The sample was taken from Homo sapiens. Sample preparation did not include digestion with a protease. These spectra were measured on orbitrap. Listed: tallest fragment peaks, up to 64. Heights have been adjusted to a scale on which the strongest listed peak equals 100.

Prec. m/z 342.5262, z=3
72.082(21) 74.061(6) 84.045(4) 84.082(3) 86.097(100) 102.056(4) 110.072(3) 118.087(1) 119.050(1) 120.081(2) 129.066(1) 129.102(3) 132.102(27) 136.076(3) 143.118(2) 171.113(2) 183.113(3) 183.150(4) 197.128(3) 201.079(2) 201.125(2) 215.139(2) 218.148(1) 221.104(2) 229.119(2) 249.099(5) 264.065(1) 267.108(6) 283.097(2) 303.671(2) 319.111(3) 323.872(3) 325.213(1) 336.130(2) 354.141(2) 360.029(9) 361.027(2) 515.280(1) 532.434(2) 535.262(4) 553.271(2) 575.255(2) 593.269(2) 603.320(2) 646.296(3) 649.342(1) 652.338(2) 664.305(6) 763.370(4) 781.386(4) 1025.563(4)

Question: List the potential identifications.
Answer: EHSKAVEIL (0.99)

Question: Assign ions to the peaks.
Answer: 72.082: imm. V, 84.045: imm. E-H2O, 84.082: imm. K-NH3, 86.097: imm. L/I, 102.056: a1, 110.072: imm. H, 132.102: y1, 143.118: internal AV-CO, 171.113: internal AV, 201.125: internal VE-CO, 229.119: internal VE, 249.099: b2-H2O, 267.108: b2, 336.130: b3-H2O, 354.141: b3, 535.262: b5-H2O, 553.271: b5, 652.338: b6, 763.370: b7-H2O, 781.386: b7, 1025.563: precursor

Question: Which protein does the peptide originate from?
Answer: PDZ domain-containing protein 11 (PDZD11, Q5EBL8), residues 106 to 114.

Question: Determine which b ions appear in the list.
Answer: b2, b3, b5, b6 and b7.